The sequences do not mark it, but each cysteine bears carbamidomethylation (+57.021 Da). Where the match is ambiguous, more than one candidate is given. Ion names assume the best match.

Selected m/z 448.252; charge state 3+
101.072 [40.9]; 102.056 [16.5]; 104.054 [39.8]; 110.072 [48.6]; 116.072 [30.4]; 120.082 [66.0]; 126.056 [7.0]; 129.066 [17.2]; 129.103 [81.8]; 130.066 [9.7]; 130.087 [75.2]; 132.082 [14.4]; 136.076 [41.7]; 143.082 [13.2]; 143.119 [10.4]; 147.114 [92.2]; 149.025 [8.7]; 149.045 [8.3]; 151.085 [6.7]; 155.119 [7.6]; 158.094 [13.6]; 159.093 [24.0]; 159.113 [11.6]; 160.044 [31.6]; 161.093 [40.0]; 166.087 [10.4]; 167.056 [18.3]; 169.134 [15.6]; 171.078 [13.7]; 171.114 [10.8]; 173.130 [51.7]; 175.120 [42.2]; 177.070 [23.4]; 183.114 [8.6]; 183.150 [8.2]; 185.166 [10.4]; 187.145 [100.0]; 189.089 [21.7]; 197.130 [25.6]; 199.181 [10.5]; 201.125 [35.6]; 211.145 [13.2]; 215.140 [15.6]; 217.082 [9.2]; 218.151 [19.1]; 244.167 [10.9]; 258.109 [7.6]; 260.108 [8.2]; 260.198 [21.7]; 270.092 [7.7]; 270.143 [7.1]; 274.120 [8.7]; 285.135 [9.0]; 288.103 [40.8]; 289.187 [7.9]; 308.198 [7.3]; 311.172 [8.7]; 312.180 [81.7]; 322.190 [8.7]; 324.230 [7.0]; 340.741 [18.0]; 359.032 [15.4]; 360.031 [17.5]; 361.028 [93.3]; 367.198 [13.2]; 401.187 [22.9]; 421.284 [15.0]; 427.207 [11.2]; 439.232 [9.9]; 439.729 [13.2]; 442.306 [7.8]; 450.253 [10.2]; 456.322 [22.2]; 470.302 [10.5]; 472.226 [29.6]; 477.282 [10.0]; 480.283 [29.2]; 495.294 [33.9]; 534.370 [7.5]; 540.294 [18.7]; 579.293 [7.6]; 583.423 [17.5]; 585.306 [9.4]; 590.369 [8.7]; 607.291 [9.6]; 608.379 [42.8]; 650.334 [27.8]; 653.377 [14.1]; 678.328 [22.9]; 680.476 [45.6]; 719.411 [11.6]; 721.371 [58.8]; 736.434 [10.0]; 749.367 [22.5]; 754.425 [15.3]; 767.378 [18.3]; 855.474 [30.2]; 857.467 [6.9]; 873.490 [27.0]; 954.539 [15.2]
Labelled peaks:
175.120  y1 +R
312.180  y2 +H
427.207  y3 +D
540.294  y4 +L
653.377  y5 +L
754.425  y6 +T
855.474  y7 +T
954.539  y8 +V
189.089  b2 +TS
158.094  y1-NH3
171.078  b2-H2O
258.109  b3-H2O
161.093  a2
110.072  immonium H
Proposed sequence: TSSIVTTLLDHR
Estimated probability: 99%
Modifications: none
Elemental formula: C57H99N17O20
Theoretical neutral mass: 1341.7252 Da
Matched intensity: 16%
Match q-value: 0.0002
Protein match: Regulator of cytoskeleton and endocytosis (RVS161, A0A8H6F4S5)
Observed mass: 1341.734 Da

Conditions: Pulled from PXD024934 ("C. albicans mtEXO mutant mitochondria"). Source species: Candida albicans. Recorded for this sample: material: isolated mitochondria; extract: FASP trypsin digest. Digest: trypsin. Instrument: LTQ Orbitrap Elite (fragmentation by HCD).